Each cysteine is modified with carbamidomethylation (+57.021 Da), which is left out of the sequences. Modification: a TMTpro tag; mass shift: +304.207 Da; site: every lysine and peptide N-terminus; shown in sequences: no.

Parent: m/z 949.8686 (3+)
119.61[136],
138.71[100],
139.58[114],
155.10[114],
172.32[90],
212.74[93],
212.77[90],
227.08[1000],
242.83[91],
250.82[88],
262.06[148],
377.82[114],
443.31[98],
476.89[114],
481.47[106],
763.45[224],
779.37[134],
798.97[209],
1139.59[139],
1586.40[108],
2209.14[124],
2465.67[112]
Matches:
* FKAEVAGVDALLFVTPEYNR (toss-up)
Neutral mass: 2846.584 Da
Peak annotations: b9^2 763.45 | b10^2 798.97 | y6 779.37

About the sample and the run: The proteins had been digested by trypsin. Instrument of acquisition: Orbitrap Exploris 480. Charge deconvolution was applied to those fragments whose charge was readable.